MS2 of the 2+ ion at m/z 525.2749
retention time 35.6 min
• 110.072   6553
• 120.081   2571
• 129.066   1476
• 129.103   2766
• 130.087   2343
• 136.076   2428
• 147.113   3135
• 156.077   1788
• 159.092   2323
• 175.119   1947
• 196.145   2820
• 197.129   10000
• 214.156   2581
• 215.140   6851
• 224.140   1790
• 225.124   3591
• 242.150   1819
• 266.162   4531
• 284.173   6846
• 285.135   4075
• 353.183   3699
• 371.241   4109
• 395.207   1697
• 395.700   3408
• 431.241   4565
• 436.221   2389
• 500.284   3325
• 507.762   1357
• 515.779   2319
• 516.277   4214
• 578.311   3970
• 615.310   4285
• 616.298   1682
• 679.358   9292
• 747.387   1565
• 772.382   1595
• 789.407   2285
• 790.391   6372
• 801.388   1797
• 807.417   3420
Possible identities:
1) QLQTFFHK isolated at M+1 - 0.60
2) Q[Deamidated]LQTFFHK - 0.15
3) Q[Deamidated]IQTFFHK - 0.15
Precursor neutral mass: 1048.535 Da (M+1 peak)
Fragment annotation (top candidate):
- 110.072: imm H
- 120.081: imm F
- 129.103: y_1-18
- 130.087: y_1-17
- 147.113: y_1
- 214.156: a_2
- 224.140: b_2-18
- 225.124: b_2-17
- 242.150: b_2
- 266.162: y_2-18
- 284.173: y_2
- 285.135: int(FH)
- 353.183: b_3-17
- 395.207: y_6-18(2+)
- 395.700: y_6-17(2+)
- 431.241: y_3
- 515.779: p-18(2+)
- 516.277: p-18(2+) isotope
- 578.311: y_4
- 679.358: y_5
- 747.387: b_6-18
- 789.407: y_6-18
- 790.391: y_6-17
- 807.417: y_6

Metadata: Sample organism: Homo sapiens. Proteins were subjected to digestion with trypsin. Peptides were fragmented with HCD.